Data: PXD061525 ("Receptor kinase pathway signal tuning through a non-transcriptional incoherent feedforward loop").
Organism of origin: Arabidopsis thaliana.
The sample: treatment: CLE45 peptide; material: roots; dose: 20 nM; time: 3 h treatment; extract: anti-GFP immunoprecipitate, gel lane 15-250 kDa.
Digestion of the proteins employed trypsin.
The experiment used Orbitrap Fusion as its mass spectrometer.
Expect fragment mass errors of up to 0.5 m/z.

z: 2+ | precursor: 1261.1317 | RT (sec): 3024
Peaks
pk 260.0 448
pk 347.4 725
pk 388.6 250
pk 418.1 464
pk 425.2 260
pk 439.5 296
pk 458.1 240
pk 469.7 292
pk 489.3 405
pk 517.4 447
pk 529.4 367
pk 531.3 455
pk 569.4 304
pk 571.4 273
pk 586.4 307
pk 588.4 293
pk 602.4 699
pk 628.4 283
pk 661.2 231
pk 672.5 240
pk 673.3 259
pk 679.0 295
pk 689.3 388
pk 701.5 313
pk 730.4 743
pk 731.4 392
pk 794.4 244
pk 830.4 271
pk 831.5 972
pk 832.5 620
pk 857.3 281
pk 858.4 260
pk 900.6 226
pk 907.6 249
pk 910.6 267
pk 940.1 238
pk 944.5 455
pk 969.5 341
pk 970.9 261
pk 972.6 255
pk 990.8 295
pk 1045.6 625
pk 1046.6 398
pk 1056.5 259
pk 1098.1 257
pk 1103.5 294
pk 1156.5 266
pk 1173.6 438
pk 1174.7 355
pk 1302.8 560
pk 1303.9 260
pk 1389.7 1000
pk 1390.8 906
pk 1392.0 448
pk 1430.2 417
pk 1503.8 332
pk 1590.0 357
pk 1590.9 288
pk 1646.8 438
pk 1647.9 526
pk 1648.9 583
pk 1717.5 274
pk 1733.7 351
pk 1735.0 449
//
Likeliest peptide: VAMQSAEASGSLSEQTLTQALATAR
Probability correct: 99%
Alternatives: -
PTMs: none | Formula: C103H177N31O40S | Mass error: -0.1 ppm | Matched intensity: 56% | Measured neutral mass: 2520.249 Da | Order not shown by the fragments: V1-S5, E7-A8, S11-L12, T23-R25
Fragment matches: y3 at 347.4, y4 at 418.1, y5 at 531.3, y6 at 602.4, y7 at 730.4, y8 at 831.5, y9 at 944.5, y10 at 1045.6, y11 at 1173.6, y12 at 1302.8, y13 at 1389.7, y15 at 1590.0, y16 at 1646.8, y17 at 1733.7, b5 at 517.4, b6 at 588.4, y11-NH3 at 1156.5, b6-NH3 at 571.4, b9-H2O at 857.3, a5 at 489.3, y7 M+1 at 731.4, y8 M+1 at 832.5, y10 M+1 at 1046.6, y11 M+1 at 1174.7, y12 M+1 at 1303.9, y13 M+1 at 1390.8, y15 M+1 at 1590.9, y16 M+1 at 1647.9